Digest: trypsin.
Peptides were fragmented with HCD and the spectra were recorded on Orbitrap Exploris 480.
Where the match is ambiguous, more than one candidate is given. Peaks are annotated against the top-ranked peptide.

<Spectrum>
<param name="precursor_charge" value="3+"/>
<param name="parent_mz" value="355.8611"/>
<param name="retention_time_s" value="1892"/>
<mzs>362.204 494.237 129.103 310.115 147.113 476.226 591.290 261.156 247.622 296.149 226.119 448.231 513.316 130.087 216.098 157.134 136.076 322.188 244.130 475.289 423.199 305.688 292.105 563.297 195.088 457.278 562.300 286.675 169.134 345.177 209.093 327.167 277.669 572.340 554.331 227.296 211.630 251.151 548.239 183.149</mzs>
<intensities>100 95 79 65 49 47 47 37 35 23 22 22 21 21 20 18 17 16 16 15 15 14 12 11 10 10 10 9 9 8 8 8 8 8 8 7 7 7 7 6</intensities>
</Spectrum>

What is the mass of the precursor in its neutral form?
A neutral mass of 1064.561 Da follows from (m/z − 1.00728) × 3.

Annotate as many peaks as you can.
{"y1+": 147.113, "y2+": 261.156, "y3+": 362.204, "y4+": 475.289, "y5+": 572.340, "y5++": 286.675, "b3+": 322.188, "b5+": 494.237, "b5++": 247.622, "b6+": 591.290, "b6++": 296.149, "y1-H2O+": 129.103, "y1-NH3+": 130.087, "y2-NH3+": 244.130, "y3-NH3+": 345.177, "y4-H2O+": 457.278, "y5-H2O+": 554.331, "y5-H2O++": 277.669, "b5-H2O+": 476.226, "a2+": 157.134, "a6+": 563.297, "HG internal": 195.088, "TN internal": 216.098, "IH internal": 251.151, "HGD internal": 310.115, "IHGD internal": 423.199}

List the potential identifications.
1. AIHGDPLTNK | 99%

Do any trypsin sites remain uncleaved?
None were missed.

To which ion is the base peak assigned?
m/z 362.204 corresponds to y3+, i.e. the last 3 residues (TNK), charge 1+.

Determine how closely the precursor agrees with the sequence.
That is an error of 0.0 ppm, since the calculated m/z is 355.8611.

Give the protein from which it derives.
At1g08580 (At1g08580, Q9FRS7), residues 21 to 30 (shared; other genes: 2).